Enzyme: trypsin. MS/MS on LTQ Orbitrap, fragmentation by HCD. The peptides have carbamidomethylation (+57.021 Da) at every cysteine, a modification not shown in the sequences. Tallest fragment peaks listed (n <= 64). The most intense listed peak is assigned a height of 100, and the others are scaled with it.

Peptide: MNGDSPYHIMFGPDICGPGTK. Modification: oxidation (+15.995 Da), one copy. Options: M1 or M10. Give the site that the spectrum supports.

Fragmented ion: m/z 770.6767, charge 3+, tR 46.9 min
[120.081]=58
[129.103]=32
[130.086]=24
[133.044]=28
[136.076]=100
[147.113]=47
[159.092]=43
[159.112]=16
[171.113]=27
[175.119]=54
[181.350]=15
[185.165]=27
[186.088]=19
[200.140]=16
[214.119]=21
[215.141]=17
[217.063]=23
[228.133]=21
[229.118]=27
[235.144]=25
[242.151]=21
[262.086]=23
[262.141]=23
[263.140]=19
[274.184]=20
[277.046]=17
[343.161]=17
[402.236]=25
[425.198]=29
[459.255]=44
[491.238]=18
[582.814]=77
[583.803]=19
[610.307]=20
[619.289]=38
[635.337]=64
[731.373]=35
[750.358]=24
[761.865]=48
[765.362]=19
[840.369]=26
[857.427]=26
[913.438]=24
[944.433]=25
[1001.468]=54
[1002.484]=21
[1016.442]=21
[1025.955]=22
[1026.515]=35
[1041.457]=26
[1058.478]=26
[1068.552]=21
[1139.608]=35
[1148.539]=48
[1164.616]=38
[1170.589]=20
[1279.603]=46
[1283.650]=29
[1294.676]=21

With the modification at M1, the peptide reads M(+15.99)NGDSPYHIMFGPDICGPGTK. On the basis of b_2 at 262.086, y_14++ at 765.362 and y_12 at 1279.603, the site that fits is M1, not M10.

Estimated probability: 98%
Fragment matches:
immonium F 120.081
y_1-H2O 129.103
y_1-NH3 130.086
immonium C(cam) 133.044
immonium Y 136.076
y_1 147.113
b_2 262.086
y_4 402.236
y_5 459.255
y_6 619.289
y_14++ 765.362
y_10 1001.468
y_19-NH3++ 1016.442
y_11 1148.539
y_12 1279.603